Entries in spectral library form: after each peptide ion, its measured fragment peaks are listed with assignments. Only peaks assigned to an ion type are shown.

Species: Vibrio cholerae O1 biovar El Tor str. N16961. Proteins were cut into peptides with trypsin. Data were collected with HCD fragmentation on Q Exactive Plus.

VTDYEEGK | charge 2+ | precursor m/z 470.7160
102.055 13 imm(E)
129.102 34 y1-H2O
130.086 17 y1-NH3
136.075 34 imm(Y)
147.112 33 y1
173.128 58 a2
201.123 29 b2
204.133 36 y2
315.164 25 y3-H2O
333.175 33 y3
408.140 10 int. DYE
444.207 15 y4-H2O
462.221 16 y4
625.280 49 y5
740.306 96 y6
823.340 11 y7-H2O
841.353 100 y7
Est. probability: 99%

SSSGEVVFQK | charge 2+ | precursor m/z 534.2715
101.071 15 imm(Q)
102.055 48 imm(E)
120.080 19 imm(F)
129.102 31 y1-H2O
130.085 18 y1-NH3
145.060 17 int. SG
147.076 100 a2
147.112 38 y1
157.060 27 b2-H2O
175.070 71 b2
187.070 10 int. GE
199.143 5 int. VV
201.123 5 int. EV-CO
229.117 5 int. EV
244.092 26 b3-H2O
256.091 24 int. SGE-H2O
257.159 18 y2-H2O
258.144 31 y2-NH3
274.102 27 int. SGE
275.170 29 y2
276.132 26 int. FQ
286.138 18 int. GEV
301.113 7 b4-H2O
373.169 26 int. SGEV
375.201 9 int. VFQ
385.206 9 int. GEVV
422.237 95 y3
430.153 9 b5-H2O
438.235 8 y8-H2O²⁺
448.166 7 b5
504.279 6 y4-NH3
521.305 61 y4
529.221 6 b6-H2O
620.374 75 y5
731.406 6 y6-H2O
749.413 22 y6
806.437 72 y7
875.457 5 y8-H2O
893.469 88 y8
980.495 5 y9
Est. probability: 99%

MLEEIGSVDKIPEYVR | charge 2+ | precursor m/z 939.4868
136.075 15 imm(Y)
159.112 4 int. SV-CO
175.118 18 y1
187.107 4 int. SV
215.138 6 int. LE-CO
217.136 29 a2
243.133 8 int. LE
245.131 24 b2
259.091 12 int. EE
372.175 17 int. LEE
374.173 24 b3
437.250 13 y3
475.222 7 a4
503.215 44 b4
588.306 9 a5
616.302 8 b5
631.837 10 y11²⁺
646.322 4 y5-NH3
663.344 100 y5
688.381 12 y12²⁺
752.903 12 y13²⁺
760.346 4 b7
776.426 20 y6
817.422 18 y14²⁺
841.416 5 b8-H2O
873.966 6 y15²⁺
904.521 35 y7
930.476 15 parent-H2O²⁺
1019.549 35 y8
1118.619 18 y9
1187.641 4 y10-H2O
1197.605 7 b11-H2O
1205.647 25 y10
1215.627 23 b11
1262.669 97 y11
1375.752 25 y12
1504.795 8 y13
1633.836 6 y14
Est. probability: 99%

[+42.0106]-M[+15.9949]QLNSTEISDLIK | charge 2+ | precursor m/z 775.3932
101.070 11 imm(Q)
129.101 63 y1-H2O
147.112 17 y1
254.112 42 b2-CH4SO
300.098 100 b2-H2O
318.111 16 b2
575.338 48 y5
688.417 15 y6
817.464 21 y7
918.505 20 y8
1005.531 55 y9
1102.568 41 y10-NH3
1119.585 95 y10
1215.635 18 y11-NH3
Est. probability: 99%